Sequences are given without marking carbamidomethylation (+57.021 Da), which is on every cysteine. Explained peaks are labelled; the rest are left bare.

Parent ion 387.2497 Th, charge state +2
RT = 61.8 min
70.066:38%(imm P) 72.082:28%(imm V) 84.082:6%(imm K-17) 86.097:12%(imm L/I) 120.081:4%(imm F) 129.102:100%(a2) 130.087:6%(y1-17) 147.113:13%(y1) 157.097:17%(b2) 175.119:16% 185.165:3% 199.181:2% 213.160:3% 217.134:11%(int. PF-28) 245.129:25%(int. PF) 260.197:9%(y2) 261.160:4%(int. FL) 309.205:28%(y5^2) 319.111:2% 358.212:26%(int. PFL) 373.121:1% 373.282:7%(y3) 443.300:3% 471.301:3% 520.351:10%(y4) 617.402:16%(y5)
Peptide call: GVPFLIK, probability 99%
Chemical formula: C39H64N8O8
Monoisotopic mass: 772.4847 Da
Mass error: +0.2 ppm
Bonds covered: 5 of 6
Protein match: Amidase family protein (MXAN_2852, Q1D8G0)
Organism: Myxococcus xanthus

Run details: Source organism: Myxococcus xanthus DK 1622. Experimental condition: strain: DK1622 derivative. Proteolysis was carried out with trypsin. These spectra were measured on Q Exactive.